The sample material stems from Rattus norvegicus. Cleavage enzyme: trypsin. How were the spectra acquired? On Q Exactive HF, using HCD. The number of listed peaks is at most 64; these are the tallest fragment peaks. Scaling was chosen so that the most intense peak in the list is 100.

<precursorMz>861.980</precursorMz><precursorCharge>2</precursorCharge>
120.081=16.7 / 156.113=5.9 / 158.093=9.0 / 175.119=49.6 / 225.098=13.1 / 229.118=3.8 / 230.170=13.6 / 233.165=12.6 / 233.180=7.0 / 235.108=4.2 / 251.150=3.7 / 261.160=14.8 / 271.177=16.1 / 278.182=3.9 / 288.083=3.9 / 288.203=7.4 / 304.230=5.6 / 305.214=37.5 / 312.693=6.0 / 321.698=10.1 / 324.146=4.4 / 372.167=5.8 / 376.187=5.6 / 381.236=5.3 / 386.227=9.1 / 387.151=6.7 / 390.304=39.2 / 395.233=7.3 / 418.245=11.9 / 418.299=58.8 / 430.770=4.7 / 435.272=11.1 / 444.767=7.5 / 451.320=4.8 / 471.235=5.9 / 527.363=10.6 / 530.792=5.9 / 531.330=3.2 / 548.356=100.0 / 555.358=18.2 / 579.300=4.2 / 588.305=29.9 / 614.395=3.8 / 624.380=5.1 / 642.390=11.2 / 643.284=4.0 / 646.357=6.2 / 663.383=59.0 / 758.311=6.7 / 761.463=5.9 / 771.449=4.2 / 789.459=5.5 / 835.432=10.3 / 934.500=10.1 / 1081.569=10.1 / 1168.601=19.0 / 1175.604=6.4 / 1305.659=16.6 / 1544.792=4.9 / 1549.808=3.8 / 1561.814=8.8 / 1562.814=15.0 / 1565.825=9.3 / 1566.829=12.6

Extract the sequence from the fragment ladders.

For precursor m/z 861.980 and charge 2+: neutral mass 1721.945 Da.

y ions read from the C-terminal end; the starting point is water plus a proton (19.018):
y1 175.119: +156.101 = R
y2 288.203: +113.084 = L/I
y3 435.272: +147.069 = F
y4 548.356: +113.084 = L/I
y5 663.383: +115.027 = D
y7 835.432: +172.049 = perhaps D + G (order unknown)
y8 934.500: +99.068 = V
y9 1081.569: +147.069 = F
y10 1168.601: +87.032 = S
y11 1305.659: +137.058 = H
Taking the last y ion from MH+ leaves 417.29 = L/I with the terminal +304.21

b ladder (N-terminus first), start = proton (1.007):
b1 418.299: +417.292 = L/I with the terminal +304.21
b2 555.358: +137.059 = H
b3 642.390: +87.032 = S
b4 789.459: +147.069 = F
b? 1175.604: +386.145 = an open gap

Together the steps give [TMTpro]-LHSFV{172.049}DLFLR, with each open stretch written as its mass. Mass does not tell L from I, so L stands for either.

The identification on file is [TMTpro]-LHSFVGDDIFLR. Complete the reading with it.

Gap 172.049 -> GD (172.048)
The whole peptide comes to 1721.943 Da, against 1721.945 measured.

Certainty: 99%
Peak assignments: 548.36 = y4, 663.38 = y5, 418.30 = b1, 175.12 = y1, 390.30 = a1, 305.21 = whole tag, 588.31 = b8++, 1168.60 = y10, 555.36 = b2, 120.08 = immonium F, 1305.66 = y11, 271.18 = y2-NH3, 261.16 = internal IF, 225.10 = internal HS, 233.17 = internal IF-CO, 418.25 = y3-NH3, 642.39 = b3, 435.27 = y3, 527.36 = a2, 835.43 = y7, 934.50 = y8, 1081.57 = y9, 158.09 = y1-NH3, 288.20 = y2, 387.15 = internal VGDD, 1175.60 = b8, 646.36 = y5-NH3, 530.79 = b7++, 761.46 = a4, 471.24 = internal HSFV, 372.17 = internal HSF, 376.19 = internal DIF, 789.46 = b4, 624.38 = b3-H2O, 235.11 = internal SF, 579.30 = b8-H2O++, 771.45 = b4-H2O, 288.08 = internal GDD, 229.12 = internal DI, 614.40 = a3, 531.33 = y4-NH3